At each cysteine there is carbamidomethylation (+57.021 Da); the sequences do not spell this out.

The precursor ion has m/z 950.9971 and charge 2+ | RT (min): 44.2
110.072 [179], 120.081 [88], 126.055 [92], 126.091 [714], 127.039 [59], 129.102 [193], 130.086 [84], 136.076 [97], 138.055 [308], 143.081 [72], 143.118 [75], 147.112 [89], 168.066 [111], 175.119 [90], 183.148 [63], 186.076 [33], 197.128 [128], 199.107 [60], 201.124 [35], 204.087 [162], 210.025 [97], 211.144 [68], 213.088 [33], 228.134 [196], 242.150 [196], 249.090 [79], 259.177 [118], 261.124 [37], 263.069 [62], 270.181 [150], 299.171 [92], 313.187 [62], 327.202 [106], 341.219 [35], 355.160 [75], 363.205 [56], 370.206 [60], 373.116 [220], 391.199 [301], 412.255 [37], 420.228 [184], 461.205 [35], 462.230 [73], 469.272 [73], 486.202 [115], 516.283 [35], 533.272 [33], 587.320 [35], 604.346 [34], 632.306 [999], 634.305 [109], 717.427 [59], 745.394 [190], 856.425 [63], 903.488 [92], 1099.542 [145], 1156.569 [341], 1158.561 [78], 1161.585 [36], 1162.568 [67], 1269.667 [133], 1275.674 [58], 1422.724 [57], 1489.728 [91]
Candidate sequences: {"AAVK[Acetyl]GYLGPEQLPDCLK": "95%"}
Chemical formula: C85H137N21O26S | Calculated monoisotopic mass: 1899.9764 Da | Precursor error: +1.7 ppm | Cleavages seen: 10 of 16 | Precursor neutral mass: 1899.980 Da
Fragment ions:
ion	m/z
imm. K(ac)-NH3	126.091
y1-H2O	129.102
y1-NH3	130.086
imm. Y	136.076
b2	143.081
imm. K(ac)	143.118
y1	147.112
b3	242.150
int VK[Acetyl]G	327.202
int AVK[Acetyl]	341.219
int PEQ	355.160
int PDC	373.116
int K[Acetyl]GY	391.199
b4	412.255
y3	420.228
b5	469.272
int LPDC	486.202
y5	632.306
y6	745.394
y7-NH3	856.425
y9	1099.542
y10	1156.569
b12	1269.667
y13	1489.728

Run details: Species of origin: Homo sapiens. Sample details: material: ejaculated spermatozoa. Cleaved with trypsin. Acquired with HCD fragmentation.